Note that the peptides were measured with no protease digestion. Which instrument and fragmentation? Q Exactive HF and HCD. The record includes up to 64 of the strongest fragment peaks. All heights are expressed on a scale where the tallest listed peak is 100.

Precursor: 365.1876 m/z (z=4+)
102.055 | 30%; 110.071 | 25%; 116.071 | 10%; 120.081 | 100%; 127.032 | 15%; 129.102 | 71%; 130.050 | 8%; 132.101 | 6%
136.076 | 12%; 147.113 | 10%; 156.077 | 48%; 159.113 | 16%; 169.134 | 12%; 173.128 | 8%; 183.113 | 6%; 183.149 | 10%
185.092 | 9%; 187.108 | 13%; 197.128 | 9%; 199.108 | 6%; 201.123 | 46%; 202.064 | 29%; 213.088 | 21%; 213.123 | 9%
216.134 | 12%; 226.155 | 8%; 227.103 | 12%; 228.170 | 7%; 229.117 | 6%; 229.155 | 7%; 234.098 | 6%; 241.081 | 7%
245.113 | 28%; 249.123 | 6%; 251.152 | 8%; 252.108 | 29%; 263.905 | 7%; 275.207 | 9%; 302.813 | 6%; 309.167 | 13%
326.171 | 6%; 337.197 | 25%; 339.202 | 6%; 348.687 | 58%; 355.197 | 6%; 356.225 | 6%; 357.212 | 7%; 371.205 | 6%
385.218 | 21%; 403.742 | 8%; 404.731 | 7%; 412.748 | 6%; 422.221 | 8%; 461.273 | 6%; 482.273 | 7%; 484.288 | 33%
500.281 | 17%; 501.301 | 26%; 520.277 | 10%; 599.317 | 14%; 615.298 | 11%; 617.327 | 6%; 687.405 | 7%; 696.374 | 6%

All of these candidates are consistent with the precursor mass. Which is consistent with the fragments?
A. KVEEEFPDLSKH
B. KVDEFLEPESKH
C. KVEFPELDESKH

A - KVEEEFPDLSKH. For the b and y ions, the match counts are 10 for A, 3 for B and 4 for C.

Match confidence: 99%
Explained peaks:
ion	m/z
imm(E)	102.055
imm(H)	110.071
imm(F)	120.081
y1	156.077
b2	228.170
PDL internal	326.171
b3-H2O	339.202
y6++	348.687
b3	357.212
y3	371.205
y7++	422.221
y4	484.288
y5	599.317
b5	615.298
y6	696.374